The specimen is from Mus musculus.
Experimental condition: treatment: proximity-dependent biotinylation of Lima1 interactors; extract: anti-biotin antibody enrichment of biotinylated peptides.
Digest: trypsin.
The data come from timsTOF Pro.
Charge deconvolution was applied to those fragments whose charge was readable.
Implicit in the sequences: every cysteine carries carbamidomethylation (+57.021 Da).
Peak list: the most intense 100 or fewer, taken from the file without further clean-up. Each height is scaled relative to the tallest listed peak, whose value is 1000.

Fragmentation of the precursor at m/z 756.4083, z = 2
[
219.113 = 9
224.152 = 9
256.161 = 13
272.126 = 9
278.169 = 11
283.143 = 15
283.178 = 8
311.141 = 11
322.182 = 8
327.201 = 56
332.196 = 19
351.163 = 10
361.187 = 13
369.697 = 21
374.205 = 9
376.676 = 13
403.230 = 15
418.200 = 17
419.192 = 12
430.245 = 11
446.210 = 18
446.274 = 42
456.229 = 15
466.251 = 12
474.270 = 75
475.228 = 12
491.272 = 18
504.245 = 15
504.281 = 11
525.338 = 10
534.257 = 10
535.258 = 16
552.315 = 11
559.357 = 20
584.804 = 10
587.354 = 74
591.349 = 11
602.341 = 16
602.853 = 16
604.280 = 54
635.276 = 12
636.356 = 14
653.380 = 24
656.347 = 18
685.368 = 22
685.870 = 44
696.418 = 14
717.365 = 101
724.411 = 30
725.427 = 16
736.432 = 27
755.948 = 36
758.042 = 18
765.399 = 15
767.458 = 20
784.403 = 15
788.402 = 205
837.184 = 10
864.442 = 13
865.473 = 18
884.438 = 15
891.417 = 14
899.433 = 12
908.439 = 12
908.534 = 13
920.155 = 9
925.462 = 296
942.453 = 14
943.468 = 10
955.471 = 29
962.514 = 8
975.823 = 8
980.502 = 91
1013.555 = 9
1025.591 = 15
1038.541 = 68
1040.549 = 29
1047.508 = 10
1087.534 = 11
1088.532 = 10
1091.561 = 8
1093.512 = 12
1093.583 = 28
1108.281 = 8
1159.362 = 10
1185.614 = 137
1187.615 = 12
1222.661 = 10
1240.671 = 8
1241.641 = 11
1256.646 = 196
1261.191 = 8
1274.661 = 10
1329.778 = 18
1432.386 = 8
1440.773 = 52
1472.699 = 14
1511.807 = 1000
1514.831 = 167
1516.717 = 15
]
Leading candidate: AAIAFLHALWQDR (very high)
PTMs: none | Precursor error: -1.6 ppm | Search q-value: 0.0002 | Source protein: Nucleoporin NUP188 (Nup188, Q6ZQH8) | Protein positions: 983-995 | Species: Mus musculus | Order not shown by the fragments: D12-R13
Labelled peaks: y3 at 418.200 | y4 at 604.280 | y5 at 717.365 | y6 at 788.402 | y7 at 925.462 | y8 at 1038.541 | y9 at 1185.614 | y10 at 1256.646 | y11²⁺ at 685.368 | y12 at 1440.773 | b3 at 256.161 | b4 at 327.201 | b5 at 474.270 | b6 at 587.354 | b7 at 724.411 | b9 at 908.534 | b11 at 1222.661 | y7-NH3 at 908.439 | y9-NH3²⁺ at 584.804 | a5 at 446.274 | a6 at 559.357 | a7 at 696.418 | precursor at 1511.807 | int IAF at 332.196 | int AIAF at 403.230